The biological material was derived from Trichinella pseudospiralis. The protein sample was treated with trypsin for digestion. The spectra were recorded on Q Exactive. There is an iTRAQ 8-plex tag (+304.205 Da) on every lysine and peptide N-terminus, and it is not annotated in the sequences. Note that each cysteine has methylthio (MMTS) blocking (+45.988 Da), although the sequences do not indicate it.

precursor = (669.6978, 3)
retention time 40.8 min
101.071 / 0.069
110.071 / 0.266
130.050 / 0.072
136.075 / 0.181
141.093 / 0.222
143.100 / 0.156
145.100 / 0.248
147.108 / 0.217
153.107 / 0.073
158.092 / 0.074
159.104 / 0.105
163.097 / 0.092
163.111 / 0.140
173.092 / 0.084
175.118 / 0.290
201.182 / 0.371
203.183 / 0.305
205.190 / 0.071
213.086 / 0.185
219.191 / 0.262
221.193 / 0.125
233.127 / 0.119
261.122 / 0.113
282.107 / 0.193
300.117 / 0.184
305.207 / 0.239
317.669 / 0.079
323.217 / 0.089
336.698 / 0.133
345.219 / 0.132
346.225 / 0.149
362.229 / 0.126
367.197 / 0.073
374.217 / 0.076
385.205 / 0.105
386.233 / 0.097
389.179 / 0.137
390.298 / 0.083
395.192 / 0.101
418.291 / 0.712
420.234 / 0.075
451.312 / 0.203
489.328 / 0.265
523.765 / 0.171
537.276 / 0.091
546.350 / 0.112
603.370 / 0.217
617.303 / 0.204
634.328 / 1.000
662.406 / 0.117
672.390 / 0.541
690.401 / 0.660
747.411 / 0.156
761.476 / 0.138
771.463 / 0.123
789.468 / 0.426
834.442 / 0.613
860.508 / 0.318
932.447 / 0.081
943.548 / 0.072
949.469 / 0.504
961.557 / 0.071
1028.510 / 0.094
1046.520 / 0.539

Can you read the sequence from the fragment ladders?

With m/z 669.6978 and charge 3+, the precursor has a neutral mass of 2006.072 Da.

y ladder as read from the C-terminus, with water plus a proton (19.018) as the base:
y1 175.118: +156.100 = R
y3 374.217: +199.099 = a gap that may be A + Q (this step gives no order)
y4 537.276: +163.059 = Y
y5 634.328: +97.052 = P
y6 747.411: +113.083 = L/I
y7 834.442: +87.031 = S
y8 949.469: +115.027 = tentatively D
y9 1046.520: +97.051 = P
Step from the final y ion to the whole peptide (MH+): 960.56 = residues not identified by this step

b ladder from the N-terminus, baseline proton = 1.007:
b1 418.291: +417.284 = L/I with the terminal +304.21
b2 489.328: +71.037 = A
b3 546.350: +57.022 = G
b4 603.370: +57.020 = G
b5 690.401: +87.031 = S
b6 789.468: +99.067 = V
b7 860.508: +71.040 = A
b8 961.557: +101.049 = T

Partial sequence: LAGGSVATP[115.027]SLPY[199.099]R. Each L may be isoleucine.

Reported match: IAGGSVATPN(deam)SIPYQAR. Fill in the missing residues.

115.027 = N(deam) (calculated 115.027)
199.099 = QA (calculated 199.096)
Its calculated mass is 2006.074 Da, and the precursor gives 2006.072.

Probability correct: 0.99
Fragment ions: y1 (175.118), y3 (374.217), y4 (537.276), y5 (634.328), y5(2+) (317.669), y6 (747.411), y7 (834.442), y8 (949.469), y9 (1046.520), y9(2+) (523.765), b1 (418.291), b2 (489.328), b3 (546.350), b4 (603.370), b5 (690.401), b6 (789.468), b7 (860.508), b8 (961.557), y1-17 (158.092), y5-17 (617.303), y8-17 (932.447), y9-18 (1028.510), b5-18 (672.390), b6-18 (771.463), b8-18 (943.548), a1 (390.298), a5 (662.406), a6 (761.476), internal AT (173.092), internal PN(deam) (213.086), internal PY-28 (233.127), internal PY (261.122), internal PN(deam)S-18 (282.107), internal PN(deam)S (300.117), internal PYQ (389.179), Q immonium (101.071), Y immonium (136.075)